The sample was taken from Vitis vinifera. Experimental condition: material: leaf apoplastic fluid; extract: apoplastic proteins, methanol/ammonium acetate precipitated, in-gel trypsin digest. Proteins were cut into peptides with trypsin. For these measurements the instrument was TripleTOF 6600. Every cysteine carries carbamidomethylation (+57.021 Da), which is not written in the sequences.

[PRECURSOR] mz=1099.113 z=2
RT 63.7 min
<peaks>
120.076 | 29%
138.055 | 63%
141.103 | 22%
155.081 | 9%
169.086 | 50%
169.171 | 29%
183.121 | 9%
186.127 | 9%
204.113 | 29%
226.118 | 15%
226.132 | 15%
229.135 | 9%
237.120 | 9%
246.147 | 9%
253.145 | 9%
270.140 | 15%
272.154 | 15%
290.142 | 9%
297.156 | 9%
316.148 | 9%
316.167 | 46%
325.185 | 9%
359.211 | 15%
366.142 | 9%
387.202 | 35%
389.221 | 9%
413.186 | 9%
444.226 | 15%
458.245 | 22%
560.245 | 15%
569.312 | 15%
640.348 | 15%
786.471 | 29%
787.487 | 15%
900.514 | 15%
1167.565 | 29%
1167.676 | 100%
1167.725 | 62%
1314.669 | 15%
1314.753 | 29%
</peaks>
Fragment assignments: 246.147 = y2 +AR, 786.471 = y8, 900.514 = y9 +N, 1167.676 = y12 +PGL, 1314.753 = y13 +F, 272.154 = b3 +AVT, 229.135 = y2-NH3, 569.312 = b6-H2O, 640.348 = b7-H2O, 1167.565 = b12-NH3, 270.140 = TPA internal, 290.142 = AFA internal, 297.156 = APQ internal, 387.202 = PAFA internal, 787.487 = y8 isotope
Match: AVTPAFAPQFPGLNGLGLSIAR, probability 0.45 or AVTPAFAPQFPGLNGLGLSLAR, probability 0.45
I/L variants: identical fragment masses.